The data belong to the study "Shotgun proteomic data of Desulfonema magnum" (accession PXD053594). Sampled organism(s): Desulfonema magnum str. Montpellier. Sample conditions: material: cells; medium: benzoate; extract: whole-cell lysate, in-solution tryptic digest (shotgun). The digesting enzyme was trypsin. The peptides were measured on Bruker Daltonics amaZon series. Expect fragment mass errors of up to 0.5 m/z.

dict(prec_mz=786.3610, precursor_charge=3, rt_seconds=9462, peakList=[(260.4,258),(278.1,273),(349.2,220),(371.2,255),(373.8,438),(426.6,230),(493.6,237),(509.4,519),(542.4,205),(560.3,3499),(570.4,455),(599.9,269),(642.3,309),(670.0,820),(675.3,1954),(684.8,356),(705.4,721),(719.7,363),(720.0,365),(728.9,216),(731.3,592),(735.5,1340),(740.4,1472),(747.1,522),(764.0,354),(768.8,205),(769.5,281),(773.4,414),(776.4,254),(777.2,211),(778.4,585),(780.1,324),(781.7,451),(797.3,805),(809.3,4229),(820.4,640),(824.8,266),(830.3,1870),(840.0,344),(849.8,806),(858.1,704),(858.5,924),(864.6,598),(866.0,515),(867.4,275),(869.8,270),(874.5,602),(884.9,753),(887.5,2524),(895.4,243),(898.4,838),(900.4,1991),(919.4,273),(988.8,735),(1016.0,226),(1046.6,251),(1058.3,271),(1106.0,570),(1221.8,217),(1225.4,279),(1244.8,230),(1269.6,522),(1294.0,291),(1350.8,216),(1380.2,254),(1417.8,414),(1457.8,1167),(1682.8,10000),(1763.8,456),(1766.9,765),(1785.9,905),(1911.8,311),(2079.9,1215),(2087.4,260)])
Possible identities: {"TAC(cam)MYIC(cam)PNDLMVLDPNAMK": 0.90}
PTMs: carbamidomethylation on C3 and carbamidomethylation on C7
Calculated mass: 2356.0394 Da
Mass error: +9.2 ppm
Matched intensity: 54%
Neutral mass: 2356.061 Da
Order not shown by the fragments: T1-Y5, P8-M12, V13-L14, P16-N17
Peak identities: 278.1 -> y2, 349.2 -> y3, 542.4 -> y5-18, 560.3 -> y5, 675.3 -> y6, 735.5 -> b12^2, 740.4 -> b6, 776.4 -> b13-18^2, 809.3 -> y14^2, 866.0 -> y15^2, 887.5 -> y8, 900.4 -> b7, 1106.0 -> b19^2, 1457.8 -> y13, 1682.8 -> b14, 2079.9 -> b18